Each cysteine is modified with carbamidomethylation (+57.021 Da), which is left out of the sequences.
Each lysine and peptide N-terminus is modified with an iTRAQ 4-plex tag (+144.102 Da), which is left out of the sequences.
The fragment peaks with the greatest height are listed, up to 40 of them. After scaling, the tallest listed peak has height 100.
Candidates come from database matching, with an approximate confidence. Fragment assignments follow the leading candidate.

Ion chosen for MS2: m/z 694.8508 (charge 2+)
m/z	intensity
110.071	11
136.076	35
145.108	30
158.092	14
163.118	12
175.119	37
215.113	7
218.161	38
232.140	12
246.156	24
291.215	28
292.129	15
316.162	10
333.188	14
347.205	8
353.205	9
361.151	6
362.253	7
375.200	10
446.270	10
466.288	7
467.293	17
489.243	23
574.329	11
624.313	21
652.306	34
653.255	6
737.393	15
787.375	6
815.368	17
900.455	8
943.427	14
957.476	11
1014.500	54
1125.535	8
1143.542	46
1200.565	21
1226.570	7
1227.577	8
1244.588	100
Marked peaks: 175.119 y1+, 232.140 y2+, 333.188 y3+, 446.270 y4+, 574.329 y5+, 737.393 y6+, 900.455 y7+, 957.476 y8+, 1014.500 y9+, 1143.542 y10+, 246.156 b1+, 375.200 b2+, 489.243 b4+, 652.306 b5+, 815.368 b6+, 943.427 b7+, 158.092 y1-NH3+, 215.113 y2-NH3+, 316.162 y3-NH3+, 1125.535 y10-H2O+, 218.161 a1+, 347.205 a2+, 624.313 a5+, 787.375 a6+, 292.129 int(YQ), 136.076 Imm-Y, 145.108 intact tag
Peptide call: TEGGYYQITGR 99%
Modifications: only the fixed ones
Chemical formula: C58[13C]3H93N16[15N]O20
Monoisotopic mass: 1387.6854 Da
Error: +1.2 ppm
Backbone bonds with an ion: 10 of 10
Protein match: Acetyl-coenzyme A synthetase 2-like, mitochondrial (Acss1, Q99NB1)
Order taken from the database: none

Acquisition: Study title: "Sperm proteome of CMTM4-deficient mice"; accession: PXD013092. In terms of species, the sample is from Mus musculus. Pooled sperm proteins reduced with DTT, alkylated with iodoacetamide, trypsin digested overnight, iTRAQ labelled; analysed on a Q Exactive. Sample details: material: sperm; itraq mix: Cmtm4 knockout and wild type. The peptides result from digestion with trypsin. The data come from Q Exactive.